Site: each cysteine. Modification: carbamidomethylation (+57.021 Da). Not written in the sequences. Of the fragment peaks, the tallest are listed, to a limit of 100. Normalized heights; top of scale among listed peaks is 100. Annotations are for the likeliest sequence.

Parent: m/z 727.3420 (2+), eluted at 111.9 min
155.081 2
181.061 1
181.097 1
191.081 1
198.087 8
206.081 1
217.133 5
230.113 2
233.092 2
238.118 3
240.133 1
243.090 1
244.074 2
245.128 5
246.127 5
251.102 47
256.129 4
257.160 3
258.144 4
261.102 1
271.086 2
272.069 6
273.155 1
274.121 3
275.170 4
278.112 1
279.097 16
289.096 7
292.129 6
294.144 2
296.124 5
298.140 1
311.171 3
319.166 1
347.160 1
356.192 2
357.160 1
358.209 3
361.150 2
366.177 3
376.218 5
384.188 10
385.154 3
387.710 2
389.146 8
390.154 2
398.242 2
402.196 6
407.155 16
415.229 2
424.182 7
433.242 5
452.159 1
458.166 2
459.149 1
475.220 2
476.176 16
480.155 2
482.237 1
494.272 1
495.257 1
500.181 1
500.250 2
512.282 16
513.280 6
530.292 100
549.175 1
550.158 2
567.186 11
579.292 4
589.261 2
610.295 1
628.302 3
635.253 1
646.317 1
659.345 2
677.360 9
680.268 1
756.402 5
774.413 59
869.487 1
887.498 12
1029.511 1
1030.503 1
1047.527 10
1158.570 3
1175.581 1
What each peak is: 155.081 internal PG, 217.133 internal PF-CO, 230.113 internal TQ, 238.118 internal PGT-H2O, 245.128 internal PF, 246.127 internal CL-CO, 251.102 a2+, 256.129 internal PGT, 257.160 y2-H2O+, 258.144 y2-NH3+, 261.102 internal QC-CO, 274.121 internal CL, 275.170 y2+, 279.097 b2+, 289.096 internal QC, 292.129 internal YQ, 358.209 y3-H2O+, 376.218 y3+, 384.188 internal PGTQ, 387.710 y7++, 389.146 b3-H2O+, 407.155 b3+, 415.229 y4-H2O+, 433.242 y4+, 452.159 internal YQC, 500.250 internal PFPGT, 512.282 y5-H2O+, 530.292 y5+, 549.175 b4-H2O+, 550.158 b4-NH3+, 567.186 b4+, 579.292 y10-H2O++, 659.345 y6-H2O+, 677.360 y6+, 680.268 b5+, 756.402 y7-H2O+, 774.413 y7+, 869.487 y8-H2O+, 887.498 y8+, 1029.511 y9-H2O+, 1030.503 y9-NH3+, 1047.527 y9+, 1175.581 y10+
Rank 1: DYQCLPFPGTQK - near certain, 99%
Modified residues: only the fixed ones
Elemental formula: C65H96N16O20S
Monoisotopic mass: 1452.6708 Da
Precursor mass error: -0.9 ppm
Share of listed intensity explained: 78%
Bond coverage: 9 of 11
Protein: Probable sugar-binding periplasmic protein (PA3190, Q9HZ48)
Location: 283-294
Taxon: Pseudomonas aeruginosa
Measured neutral mass: 1452.669 Da
Order not fixed by the main ion series: D1-Y2, Q11-K12

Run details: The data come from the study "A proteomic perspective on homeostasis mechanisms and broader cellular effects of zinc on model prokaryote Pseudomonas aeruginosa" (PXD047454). Taxon: Pseudomonas aeruginosa PAO1. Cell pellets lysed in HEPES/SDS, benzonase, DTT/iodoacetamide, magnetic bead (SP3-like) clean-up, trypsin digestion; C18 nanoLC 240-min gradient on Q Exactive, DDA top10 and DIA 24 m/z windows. Cleavage enzyme: trypsin. Spectrometer: Q Exactive.